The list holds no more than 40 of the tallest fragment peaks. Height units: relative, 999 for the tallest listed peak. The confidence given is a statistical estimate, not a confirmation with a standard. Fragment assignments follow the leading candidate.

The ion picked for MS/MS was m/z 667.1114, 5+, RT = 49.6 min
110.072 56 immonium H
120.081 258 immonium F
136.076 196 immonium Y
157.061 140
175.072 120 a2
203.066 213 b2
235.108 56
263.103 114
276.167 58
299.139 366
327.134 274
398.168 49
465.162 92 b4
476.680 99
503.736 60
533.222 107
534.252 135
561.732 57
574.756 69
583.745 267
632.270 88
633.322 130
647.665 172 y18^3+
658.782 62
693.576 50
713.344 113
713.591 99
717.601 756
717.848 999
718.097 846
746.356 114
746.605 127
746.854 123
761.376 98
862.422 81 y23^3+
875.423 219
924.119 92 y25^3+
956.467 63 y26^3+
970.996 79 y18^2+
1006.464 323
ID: SDFDPGQDTYQHPPKDSSGQRVDVSPTSQR
Certainty: uncertain
Further peaks fit a co-eluting peptide: YYMNQVEETR, 2+, precursor 666.80. Ions: 276.167 = y2, 327.134 = b2, 534.252 = y4, 633.322 = y5, 761.376 = y6, 875.423 = y7, 1006.464 = y8

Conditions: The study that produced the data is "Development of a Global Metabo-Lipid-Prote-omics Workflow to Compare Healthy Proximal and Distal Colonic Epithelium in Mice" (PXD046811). The sample was obtained from Mus musculus. MTBE/MeOH/NH4Cl extraction; protein pellet lysed in urea, reduced, alkylated, trypsin digested, C18 desalted; nanoLC Q Exactive HF-X, DDA, positive mode. Sample conditions: genotype: wild type; health: healthy. Enzyme: trypsin. The spectra come from Q Exactive HF-X, and fragmentation was by HCD.